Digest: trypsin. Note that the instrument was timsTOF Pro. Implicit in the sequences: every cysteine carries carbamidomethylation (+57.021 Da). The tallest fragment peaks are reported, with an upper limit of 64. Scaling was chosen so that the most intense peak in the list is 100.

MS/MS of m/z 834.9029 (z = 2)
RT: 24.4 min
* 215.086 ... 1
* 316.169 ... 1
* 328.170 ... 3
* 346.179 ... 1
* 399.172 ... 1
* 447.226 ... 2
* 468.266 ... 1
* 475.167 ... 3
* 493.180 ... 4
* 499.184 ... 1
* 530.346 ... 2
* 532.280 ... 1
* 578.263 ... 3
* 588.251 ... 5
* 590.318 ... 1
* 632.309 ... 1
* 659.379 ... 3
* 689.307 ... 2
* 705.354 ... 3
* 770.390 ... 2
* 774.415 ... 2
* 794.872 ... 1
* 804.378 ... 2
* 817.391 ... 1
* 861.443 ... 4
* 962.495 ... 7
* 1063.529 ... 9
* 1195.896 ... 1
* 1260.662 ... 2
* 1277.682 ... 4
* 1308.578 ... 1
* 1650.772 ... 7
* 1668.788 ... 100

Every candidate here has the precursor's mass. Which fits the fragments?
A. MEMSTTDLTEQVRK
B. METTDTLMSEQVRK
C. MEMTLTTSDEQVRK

C, i.e. MEMTLTTSDEQVRK. Matches (b and y ions) = 3 for A, 2 for B and 9 for C.

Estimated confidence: 0.98
Annotated peaks:
  530.35 y4
  659.38 y5
  774.42 y6
  861.44 y7
  962.50 y8
  1063.53 y9
  532.28 y9++
  1277.68 y11
  493.18 b4
  1260.66 y11-NH3
  475.17 b4-H2O
  588.25 b5-H2O
  689.31 b6-H2O
  328.17 int(MTL-H2O)
  346.18 int(MTL)
  447.23 int(MTLT)